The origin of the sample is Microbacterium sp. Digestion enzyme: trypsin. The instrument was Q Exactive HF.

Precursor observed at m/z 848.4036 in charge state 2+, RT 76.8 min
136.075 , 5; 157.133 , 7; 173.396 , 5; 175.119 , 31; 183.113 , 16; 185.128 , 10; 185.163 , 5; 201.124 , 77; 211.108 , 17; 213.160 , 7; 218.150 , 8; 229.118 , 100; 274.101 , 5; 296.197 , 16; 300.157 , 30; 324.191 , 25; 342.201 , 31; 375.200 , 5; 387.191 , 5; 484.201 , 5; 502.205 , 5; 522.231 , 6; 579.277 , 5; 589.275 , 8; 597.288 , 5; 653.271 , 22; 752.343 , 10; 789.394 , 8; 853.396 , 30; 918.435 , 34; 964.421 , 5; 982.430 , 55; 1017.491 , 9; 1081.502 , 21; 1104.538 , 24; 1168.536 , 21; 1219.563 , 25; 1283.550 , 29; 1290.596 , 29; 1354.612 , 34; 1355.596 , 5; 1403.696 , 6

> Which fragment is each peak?
y1 (175.119), y3 (375.200), y4 (522.231), y5 (653.271), y6 (752.343), y7 (853.396), y8 (982.430), y9 (1081.502), y10 (1168.536), y11 (1283.550), y12 (1354.612), b2 (229.118), b3 (342.201), y5-CH4SO (589.275), y7-CH4SO (789.394), y8-CH4SO (918.435), y8-H2O (964.421), y10-CH4SO (1104.538), y11-CH4SO (1219.563), y12-CH4SO (1290.596), b2-H2O (211.108), b3-H2O (324.191), b6-H2O (597.288), a2 (201.124), internal IA-CO (157.133), internal IA (185.128), internal VI-CO (185.163), internal VI (213.160), internal ADS (274.101), internal IAD (300.157)

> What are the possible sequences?
EVIADSVETVMM[Oxidation]AER
Conf.: 0.95
Next best: EVIADSVETVM[Oxidation]MAER 0.05

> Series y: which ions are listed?
y1, y3, y4, y5, y6, y7, y8, y9, y10, y11 and y12.

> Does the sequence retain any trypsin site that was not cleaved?
It has none.

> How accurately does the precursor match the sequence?
The calculated value is m/z 848.4000, and the resulting error is +4.2 ppm.

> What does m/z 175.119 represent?
The identity of the m/z 175.119 peak is y1: the last residue (R), charge 1+.